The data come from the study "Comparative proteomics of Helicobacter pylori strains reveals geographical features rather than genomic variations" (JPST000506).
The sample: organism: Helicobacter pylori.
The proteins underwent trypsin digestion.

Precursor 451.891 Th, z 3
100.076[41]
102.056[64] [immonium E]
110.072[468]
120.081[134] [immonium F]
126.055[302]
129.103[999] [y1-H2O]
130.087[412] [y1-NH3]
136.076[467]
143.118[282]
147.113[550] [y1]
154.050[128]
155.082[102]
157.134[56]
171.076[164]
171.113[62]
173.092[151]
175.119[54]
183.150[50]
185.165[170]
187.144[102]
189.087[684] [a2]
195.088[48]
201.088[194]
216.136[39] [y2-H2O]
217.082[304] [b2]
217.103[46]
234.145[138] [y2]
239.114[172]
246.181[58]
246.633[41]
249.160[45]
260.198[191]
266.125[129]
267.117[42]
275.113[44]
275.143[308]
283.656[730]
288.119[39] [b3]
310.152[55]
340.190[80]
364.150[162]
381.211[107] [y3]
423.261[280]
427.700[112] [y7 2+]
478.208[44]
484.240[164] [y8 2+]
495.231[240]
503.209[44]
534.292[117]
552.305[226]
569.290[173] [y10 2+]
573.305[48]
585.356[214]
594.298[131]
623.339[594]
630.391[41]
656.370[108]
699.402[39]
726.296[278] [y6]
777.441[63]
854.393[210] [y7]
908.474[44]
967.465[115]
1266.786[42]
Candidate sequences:
#1 SEAVIKDDDFSK: 0.98
PTMs: none; Theoretical neutral mass: 1352.6460 Da; Cleavages seen: 8 of 11; Residues whose order the peaks leave open: S1-E2